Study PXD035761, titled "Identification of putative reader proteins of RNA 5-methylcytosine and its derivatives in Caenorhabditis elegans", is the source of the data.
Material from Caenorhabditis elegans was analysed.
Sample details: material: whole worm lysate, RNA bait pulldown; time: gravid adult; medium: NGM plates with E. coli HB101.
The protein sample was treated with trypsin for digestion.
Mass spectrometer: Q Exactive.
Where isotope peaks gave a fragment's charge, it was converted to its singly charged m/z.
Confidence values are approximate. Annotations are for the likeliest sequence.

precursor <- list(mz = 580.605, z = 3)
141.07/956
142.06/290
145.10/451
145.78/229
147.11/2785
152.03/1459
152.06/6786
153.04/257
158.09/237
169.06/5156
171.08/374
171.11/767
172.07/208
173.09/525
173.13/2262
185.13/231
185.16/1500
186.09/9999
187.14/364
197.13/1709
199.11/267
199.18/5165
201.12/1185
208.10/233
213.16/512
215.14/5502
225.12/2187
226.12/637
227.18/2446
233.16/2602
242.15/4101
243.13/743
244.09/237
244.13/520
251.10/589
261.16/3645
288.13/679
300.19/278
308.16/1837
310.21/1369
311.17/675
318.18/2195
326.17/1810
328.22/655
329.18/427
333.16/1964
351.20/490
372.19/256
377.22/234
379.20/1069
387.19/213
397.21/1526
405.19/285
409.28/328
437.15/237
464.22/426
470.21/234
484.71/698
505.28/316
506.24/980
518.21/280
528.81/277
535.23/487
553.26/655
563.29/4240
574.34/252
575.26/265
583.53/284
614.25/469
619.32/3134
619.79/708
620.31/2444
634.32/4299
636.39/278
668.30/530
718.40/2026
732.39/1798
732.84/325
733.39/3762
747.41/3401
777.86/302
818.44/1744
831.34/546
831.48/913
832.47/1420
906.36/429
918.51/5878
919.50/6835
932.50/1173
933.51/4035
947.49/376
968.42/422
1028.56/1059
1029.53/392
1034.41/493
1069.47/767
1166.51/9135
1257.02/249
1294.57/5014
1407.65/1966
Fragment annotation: 147.11 y(1); 158.09 a(2); 169.06 b(2)-NH3; 186.09 b(2); 226.12 internal GAP; 242.15 internal LGA; 244.13 y(2)-NH3; 261.16 y(2); 318.18 internal FLG; 333.16 b(3); 372.19 y(3)-H2O; 484.71 y(7)^2; 535.23 y(8)^2; 553.26 y(4); 575.26 y(9)-NH3^2; 668.30 y(5); 777.86 y(13)^2; 831.34 y(6); 968.42 y(7); 1069.47 y(8); 1166.51 y(9); 1294.57 y(11); 1407.65 y(12)
Top hit: GQFLGAPTHYDYENK [secure]
Modifications: none
Cleavages seen: 11 of 14
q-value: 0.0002
Protein match: Cytochrome c oxidase subunit 4 (cox-4, Q9U329)
Position in protein: 158-172
Organism: Caenorhabditis elegans
Observed mass: 1738.793 Da